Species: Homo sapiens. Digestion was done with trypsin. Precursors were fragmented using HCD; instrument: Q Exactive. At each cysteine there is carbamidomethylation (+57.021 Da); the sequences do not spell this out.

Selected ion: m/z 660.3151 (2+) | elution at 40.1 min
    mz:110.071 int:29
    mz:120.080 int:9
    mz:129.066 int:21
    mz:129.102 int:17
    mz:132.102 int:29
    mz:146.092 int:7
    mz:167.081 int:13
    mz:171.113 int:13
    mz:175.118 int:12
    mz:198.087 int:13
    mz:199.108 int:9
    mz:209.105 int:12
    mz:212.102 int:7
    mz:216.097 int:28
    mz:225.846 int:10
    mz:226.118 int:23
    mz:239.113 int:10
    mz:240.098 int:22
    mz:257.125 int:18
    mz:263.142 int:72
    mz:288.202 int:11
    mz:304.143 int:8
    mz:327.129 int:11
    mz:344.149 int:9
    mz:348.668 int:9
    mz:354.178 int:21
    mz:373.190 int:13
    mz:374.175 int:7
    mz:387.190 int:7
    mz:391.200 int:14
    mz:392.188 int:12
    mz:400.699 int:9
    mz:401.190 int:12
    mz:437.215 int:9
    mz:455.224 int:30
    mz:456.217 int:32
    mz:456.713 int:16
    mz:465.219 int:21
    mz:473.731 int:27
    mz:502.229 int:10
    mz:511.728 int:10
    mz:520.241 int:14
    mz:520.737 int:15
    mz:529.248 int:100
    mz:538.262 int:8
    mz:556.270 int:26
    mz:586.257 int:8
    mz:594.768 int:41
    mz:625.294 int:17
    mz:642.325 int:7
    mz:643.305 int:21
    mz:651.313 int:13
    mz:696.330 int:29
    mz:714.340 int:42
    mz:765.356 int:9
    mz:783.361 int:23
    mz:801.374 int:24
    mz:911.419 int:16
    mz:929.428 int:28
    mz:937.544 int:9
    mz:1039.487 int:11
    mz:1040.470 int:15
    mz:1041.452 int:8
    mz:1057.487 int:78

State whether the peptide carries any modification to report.
No.

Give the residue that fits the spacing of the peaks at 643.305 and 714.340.
Subtraction gives 71.035, which matches the residue mass of alanine (A) (71.037).

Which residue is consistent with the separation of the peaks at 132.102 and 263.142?
The peaks are 131.040 apart, matching methionine (M) with residue mass 131.040.

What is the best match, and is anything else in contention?
1. TPQQTSASQQML - 90%
2. PTQQTSASQQML - 10%
These differ by one swap of neighbours.

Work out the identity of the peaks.
1057.487 [b(10)], 263.142 [y(2)], 714.340 [b(7)], 455.224 [b(4)], 132.102 [y(1)], 696.330 [b(7)-H2O], 216.097 [int SQ], 929.428 [b(9)], 556.270 [b(5)], 801.374 [b(8)], 783.361 [b(8)-H2O], 226.118 [int PQ], 643.305 [b(6)], 354.178 [int PQQ], 257.125 [int QQ], 625.294 [b(6)-H2O], 911.419 [b(9)-H2O], 1040.470 [b(10)-NH3], 391.200 [y(3)], 373.190 [y(3)-H2O], 198.087 [int SQ-H2O], 651.313 [parent-H2O++], 171.113 [a(2)], 1039.487 [b(10)-H2O], 502.229 [y(4)-NH3], 437.215 [b(4)-H2O], 199.108 [b(2)], 538.262 [b(5)-H2O], 374.175 [y(3)-NH3]